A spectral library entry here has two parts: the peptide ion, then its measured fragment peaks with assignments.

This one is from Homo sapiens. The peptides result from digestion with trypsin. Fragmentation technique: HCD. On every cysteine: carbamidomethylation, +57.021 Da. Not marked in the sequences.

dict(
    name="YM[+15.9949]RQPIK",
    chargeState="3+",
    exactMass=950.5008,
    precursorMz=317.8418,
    moz=[107.0497, 110.0718, 113.0602, 114.0918, 119.0496, 129.1026, 130.0866, 136.0760, 147.0443, 147.1130, 179.1288, 183.1495, 205.1612, 210.6216, 211.1444, 216.6053, 219.1132, 230.0815, 240.1458, 242.6207, 252.1405, 260.1970, 268.1408, 275.6771, 284.1391, 285.1672, 286.1952, 290.8327, 296.5081, 298.1364, 299.1621, 307.6754, 308.7049, 312.1642, 321.2087, 346.6636, 348.6949, 349.2148, 354.2135, 355.2330, 357.2498, 362.7268, 368.2039, 376.7249, 386.2129, 394.7264, 403.2092, 404.2075, 432.2027, 467.2069, 468.3166, 472.2885, 495.3044, 531.2682, 533.3201, 550.3470, 561.3149, 571.3837, 578.3422, 595.2669, 597.3185, 614.3452, 625.3134, 642.3398],
    intensity=[20, 33, 95, 59, 108, 200, 191, 1000, 198, 232, 31, 98, 55, 34, 30, 20, 23, 57, 21, 50, 51, 45, 19, 44, 81, 22, 18, 82, 61, 52, 18, 41, 59, 30, 82, 18, 22, 29, 125, 19, 93, 258, 35, 19, 86, 216, 22, 29, 126, 26, 25, 19, 24, 18, 20, 35, 45, 24, 60, 55, 22, 31, 35, 61],
    ann=["", "", "", "", "", "y1-18", "y1-17", "imm(Y)", "", "y1", "y3^2", "int(PI-28)", "", "", "int(PI)", "", "", "", "", "", "", "y2", "", "", "", "int(RQ)", "", "", "precursor-64^3", "b4^2", "", "", "", "precursor-17^3", "y5^2", "b5^2", "", "", "", "", "y3", "y6-64^2", "", "", "y6-17^2", "y6^2", "b6^2", "", "int(M[+15.9949]RQ)", "b3", "", "", "int(RQPI)", "b4-64", "", "", "", "", "", "b4", "", "", "", ""]
)
Confidence: almost certain